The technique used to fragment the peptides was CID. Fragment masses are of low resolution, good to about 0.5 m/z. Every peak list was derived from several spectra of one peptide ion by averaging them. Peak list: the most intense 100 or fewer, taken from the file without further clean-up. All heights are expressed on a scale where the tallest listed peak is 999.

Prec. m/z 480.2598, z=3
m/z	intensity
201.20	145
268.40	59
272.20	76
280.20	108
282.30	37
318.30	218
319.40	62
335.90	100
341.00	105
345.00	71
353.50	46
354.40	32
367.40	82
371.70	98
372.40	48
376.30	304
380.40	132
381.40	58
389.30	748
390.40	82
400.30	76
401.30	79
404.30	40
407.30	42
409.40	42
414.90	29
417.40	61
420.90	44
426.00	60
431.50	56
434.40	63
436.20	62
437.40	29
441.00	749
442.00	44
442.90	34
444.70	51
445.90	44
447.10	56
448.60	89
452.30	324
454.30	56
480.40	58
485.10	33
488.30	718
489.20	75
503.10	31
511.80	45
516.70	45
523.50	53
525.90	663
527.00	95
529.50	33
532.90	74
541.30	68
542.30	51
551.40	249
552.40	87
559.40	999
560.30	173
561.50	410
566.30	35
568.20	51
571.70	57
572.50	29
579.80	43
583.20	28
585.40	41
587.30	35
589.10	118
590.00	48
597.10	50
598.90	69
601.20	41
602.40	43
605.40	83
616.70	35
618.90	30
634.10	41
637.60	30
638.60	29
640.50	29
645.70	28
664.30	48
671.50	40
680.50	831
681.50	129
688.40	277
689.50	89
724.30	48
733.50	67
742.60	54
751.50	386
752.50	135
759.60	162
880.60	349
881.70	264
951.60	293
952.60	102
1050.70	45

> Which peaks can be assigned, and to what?
318.30 y3; 389.30 y4; 488.30 y5; 559.40 y6; 280.20 y6(2+); 688.40 y7; 759.60 y8; 380.40 y8(2+); 551.40 b5; 680.50 b6; 341.00 b6(2+); 751.50 b7; 376.30 b7(2+); 880.60 b8; 441.00 b8(2+); 951.60 b9; 1050.70 b10; 525.90 b10(2+); 561.50 b11(2+); 335.90 y7-18(2+); 733.50 b7-18; 367.40 b7-18(2+); 390.40 y4 13C; 489.20 y5 13C; 552.40 b5 13C; 560.30 y6 13C; 681.50 b6 13C; 689.50 y7 13C; 752.50 b7 13C; 952.60 b9 13C

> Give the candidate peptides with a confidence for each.
Q(pyro)RLVAEAEAVANGK (confidence 0.99)

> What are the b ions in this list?
b5, b6, b7, b8, b9, b10 and b11.

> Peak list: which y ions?
y3, y4, y5, y6, y7 and y8.